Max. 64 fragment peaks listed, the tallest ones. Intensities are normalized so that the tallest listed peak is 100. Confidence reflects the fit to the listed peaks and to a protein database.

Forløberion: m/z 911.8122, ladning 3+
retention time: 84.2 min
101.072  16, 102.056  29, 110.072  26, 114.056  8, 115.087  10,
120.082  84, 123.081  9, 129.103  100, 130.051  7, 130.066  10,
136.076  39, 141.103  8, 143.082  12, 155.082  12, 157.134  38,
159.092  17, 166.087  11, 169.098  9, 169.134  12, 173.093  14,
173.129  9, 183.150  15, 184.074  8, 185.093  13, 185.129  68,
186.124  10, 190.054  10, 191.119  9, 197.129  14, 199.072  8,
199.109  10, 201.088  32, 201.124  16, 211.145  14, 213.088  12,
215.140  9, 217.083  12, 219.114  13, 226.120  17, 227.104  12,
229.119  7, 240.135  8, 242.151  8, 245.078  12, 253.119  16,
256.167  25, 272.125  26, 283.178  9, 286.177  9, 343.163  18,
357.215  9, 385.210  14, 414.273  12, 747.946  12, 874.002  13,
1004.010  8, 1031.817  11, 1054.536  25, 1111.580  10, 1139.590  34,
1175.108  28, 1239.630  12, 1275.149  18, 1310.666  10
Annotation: 120.082 -> Imm-F, 185.129 -> b2, 157.134 -> a2, 1139.590 -> y18++, 102.056 -> Imm-E, 1175.108 -> y19++, 272.125 -> int AAE, 256.167 -> b3, 1054.536 -> y16++, 1275.149 -> y21++, 343.163 -> int AAEA, 159.092 -> Imm-W, 101.072 -> Imm-Q, 385.210 -> b4, 1239.630 -> y20++, 1310.666 -> y22++, 357.215 -> a4, 1004.010 -> y15++, 242.151 -> int AGL
Sequence: IAAEAGLTEEQTQKWFKQRLAEW, 90%
PTMs: none | Chemical formula: C124H189N33O37 | Error: +8.2 ppm | Matched intensity: 43% | Bond coverage: 7 of 22 | From protein: Homeodomain-only protein (Hopx, Q8R1H0) | Species: Mus musculus | Stretches of unproven order: G6-L7, E9-W23

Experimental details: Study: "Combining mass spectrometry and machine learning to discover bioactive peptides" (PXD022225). This sample is of Mus musculus origin. The peptides were analyzed without enzymatic digestion. The technique used to fragment the peptides was HCD.